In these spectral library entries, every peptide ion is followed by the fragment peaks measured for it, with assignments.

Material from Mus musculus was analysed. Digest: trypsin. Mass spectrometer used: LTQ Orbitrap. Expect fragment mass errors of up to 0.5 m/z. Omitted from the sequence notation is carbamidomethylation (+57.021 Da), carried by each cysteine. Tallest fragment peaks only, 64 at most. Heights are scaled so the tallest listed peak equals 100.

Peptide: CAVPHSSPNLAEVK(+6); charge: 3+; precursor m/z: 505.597
- 204.2   3 (a_2+)
- 215.1   3
- 232.1   12 (b_2+)
- 252.2   11 (y_2+)
- 283.3   5
- 331.2   8 (b_3+)
- 352.3   5
- 361.1   9 (b_7-H2O++)
- 370.3   3 (b_7++)
- 371.4   7
- 388.9   9 (y_7++)
- 397.9   4
- 407.3   3
- 451.2   3
- 452.3   5 (y_4+)
- 457.5   3
- 459.5   10
- 465.4   4
- 469.5   6
- 470.7   5
- 472.9   3
- 475.1   4
- 476.0   7
- 478.4   5
- 483.8   4
- 485.2   3
- 486.0   4
- 487.4   10
- 488.2   12
- 489.0   9
- 491.4   11
- 493.9   100
- 495.1   12
- 496.4   19
- 497.3   8
- 498.6   4
- 499.5   7
- 532.5   4 (b_10++)
- 534.3   6
- 536.1   4
- 544.4   7 (y_10++)
- 545.1   3
- 559.1   4
- 565.3   4
- 583.0   3
- 584.2   11
- 585.1   4
- 592.8   8 (y_11++)
- 593.6   8
- 618.7   4
- 623.5   12 (b_12-H2O++)
- 624.6   3
- 632.6   12 (b_12++)
- 633.6   6
- 641.1   4
- 642.3   14 (y_12++)
- 643.0   7
- 649.4   11
- 678.3   4
- 739.4   3 (b_7+)
- 776.4   9 (y_7+)
- 777.6   3 (y_7+ 13C)
- 780.3   26
- 950.6   5
Conf.: 99%

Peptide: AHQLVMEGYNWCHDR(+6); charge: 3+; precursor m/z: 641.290
- 209.1   20 (b_2+)
- 337.4   9
- 347.2   7
- 367.2   5
- 385.3   12
- 412.3   8
- 450.4   8 (b_4+)
- 452.5   8
- 460.3   6
- 470.3   10
- 472.3   15
- 488.3   14
- 489.3   6
- 497.5   9
- 506.6   11
- 507.3   9
- 549.3   9 (b_5+)
- 557.2   16 (y_8++)
- 561.5   26
- 562.3   6
- 569.4   24
- 586.2   6
- 587.3   6
- 588.2   10
- 593.3   7 (y_4+)
- 599.2   9
- 604.5   9
- 605.3   9
- 617.8   27 (y_14+++)
- 620.9   7
- 622.4   76
- 623.5   26
- 628.8   36
- 629.8   100
- 631.1   8
- 631.9   14
- 685.2   6
- 687.5   23 (y_10++)
- 736.9   18
- 745.4   7 (b_12++)
- 773.6   6
- 779.4   9 (y_5+)
- 787.0   7
- 791.7   12
- 792.7   9
- 793.3   35 (y_12++)
- 794.0   12
- 798.4   14
- 799.6   8
- 847.1   19
- 848.7   85
- 849.6   24
- 852.0   12
- 855.9   13
- 857.0   33
- 857.7   72 (y_13++)
- 860.6   28
- 861.4   19
- 871.6   6 (b_14++)
- 878.0   8
- 887.2   12
- 893.2   8 (y_6+)
- 1020.4   9
- 1121.4   10
Conf.: 99%

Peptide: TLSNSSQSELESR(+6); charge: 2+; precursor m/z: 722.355
- 267.2   6
- 268.3   31 (y_2+)
- 397.2   33 (y_3+)
- 398.3   6 (y_3+ 13C)
- 467.1   6
- 496.1   8
- 503.2   6 (b_5+)
- 505.6   6
- 510.3   47 (y_4+)
- 553.9   6
- 572.4   8
- 588.8   6
- 597.5   19
- 606.4   100
- 614.6   13
- 615.2   83 (y_11++)
- 615.8   8
- 639.3   17 (y_5+)
- 648.1   9
- 657.0   18
- 666.3   7
- 683.0   19
- 691.4   7
- 694.9   13
- 695.7   14
- 696.4   6
- 698.3   7
- 700.4   12 (b_7-H2O+)
- 701.3   9
- 703.5   32
- 704.2   59
- 704.9   64
- 708.3   6 (y_6-H2O+)
- 712.5   49
- 713.5   64 (precursor-H2O++)
- 836.3   6 (y_7-H2O+)
- 854.4   31 (y_7+)
- 899.2   5
- 916.2   6 (b_9-H2O+)
- 917.3   6 (b_9-NH3+)
- 934.1   12
- 941.2   64 (y_8+)
- 942.3   6 (y_8+ 13C)
- 946.4   11
- 947.3   8
- 1012.3   8
- 1028.3   53 (y_9+)
- 1029.3   10 (y_9+ 13C)
- 1030.3   9
- 1047.4   26 (b_10+)
- 1048.4   13 (b_10+ 13C)
- 1140.2   6
- 1142.5   36 (y_10+)
- 1158.5   13 (b_11-H2O+)
- 1159.4   13 (b_11-H2O+ 13C)
- 1175.8   12
- 1176.5   12 (b_11+)
- 1177.2   7
- 1196.3   13
- 1197.4   7
- 1211.3   9
- 1212.3   13
- 1229.4   73 (y_11+)
- 1230.4   14 (y_11+ 13C)
Conf.: 99%

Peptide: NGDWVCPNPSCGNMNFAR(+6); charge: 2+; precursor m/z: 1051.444
- 421.4   3
- 432.0   3
- 447.1   4
- 456.9   3
- 513.3   10 (y_4+)
- 525.6   5
- 554.1   6 (b_5-H2O+)
- 554.8   4
- 572.2   14 (b_5+)
- 573.1   6 (b_5+ 13C)
- 601.3   3
- 623.9   4
- 644.6   3
- 666.2   3
- 685.7   5 (y_12++)
- 697.1   3
- 714.4   11
- 715.3   3
- 732.2   13 (b_6+)
- 733.3   3 (b_6+ 13C)
- 758.1   5 (y_6+)
- 765.9   23 (y_13++)
- 815.2   20 (y_7+)
- 822.2   5
- 856.2   4
- 875.2   4
- 899.8   7
- 908.4   22 (y_15++)
- 909.2   9
- 925.7   8
- 926.5   5
- 943.2   12 (b_8+)
- 953.4   5
- 975.3   6 (y_8+)
- 978.5   8
- 985.6   3
- 989.5   4
- 991.2   3
- 1008.6   6
- 1009.5   6
- 1025.8   8
- 1028.9   3
- 1033.6   19
- 1034.5   18
- 1035.5   3
- 1159.3   53 (y_10+)
- 1160.3   13 (y_10+ 13C)
- 1161.1   3
- 1369.7   10
- 1370.5   100 (y_12+)
- 1371.5   15 (y_12+ 13C)
- 1441.2   3
- 1512.8   8
- 1513.5   12 (y_13-NH3+)
- 1530.4   78 (y_13+)
- 1531.4   27 (y_13+ 13C)
- 1532.7   3
- 1629.5   4 (y_14+)
- 1630.5   7
- 1704.8   3
- 1834.7   3
- 1850.4   3 (b_16+)
- 1887.2   4
- 1921.6   6 (b_17+)
Conf.: 99%

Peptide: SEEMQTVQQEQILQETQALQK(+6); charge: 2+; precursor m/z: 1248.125
- 465.3   22 (y_4+)
- 528.2   7
- 593.1   14 (y_5+)
- 688.3   13 (b_6-H2O+)
- 694.3   28 (y_6+)
- 769.2   11
- 787.1   26 (b_7-H2O+)
- 805.1   29 (b_7+)
- 823.3   43 (y_7+)
- 933.3   20 (b_8+)
- 934.5   23 (y_8-NH3+)
- 951.4   65 (y_8+)
- 952.4   14 (y_8+ 13C)
- 1001.2   8 (y_17-H2O++)
- 1010.1   11 (y_17++)
- 1043.5   14 (b_9-H2O+)
- 1051.4   9
- 1061.5   9 (b_9+)
- 1064.5   100 (y_9+)
- 1065.5   21 (y_9+ 13C)
- 1154.4   8
- 1172.3   24 (b_10-H2O+)
- 1177.5   46 (y_10+)
- 1178.7   11 (y_10+ 13C)
- 1190.4   20 (b_10+)
- 1204.5   12 (y_20++)
- 1205.7   11
- 1230.4   32
- 1231.2   28
- 1300.4   7 (b_11-H2O+)
- 1301.4   8 (b_11-NH3+)
- 1305.4   39 (y_11+)
- 1306.7   13
- 1318.5   9 (b_11+)
- 1396.2   10
- 1413.7   30
- 1414.7   15
- 1416.8   10
- 1431.6   44 (b_12+)
- 1432.6   13 (b_12+ 13C)
- 1434.7   35 (y_12+)
- 1435.8   15 (y_12+ 13C)
- 1526.6   17 (b_13-H2O+)
- 1527.6   12
- 1544.7   29 (b_13+)
- 1545.7   26 (b_13+ 13C)
- 1546.8   7
- 1561.7   9
- 1562.7   42 (y_13+)
- 1563.8   16 (y_13+ 13C)
- 1672.9   49
- 1673.8   66 (y_14-NH3+)
- 1690.0   11
- 1690.7   90 (y_14+)
- 1691.9   50 (y_14+ 13C)
- 1784.5   7
- 1789.9   24 (y_15+)
- 1790.9   8 (y_15+ 13C)
- 1801.8   32 (b_15+)
- 1802.9   16 (b_15+ 13C)
- 1890.9   45 (y_16+)
- 1892.0   17 (y_16+ 13C)
- 1902.9   11 (b_16+)
- 1903.9   12 (b_16+ 13C)
Conf.: 99%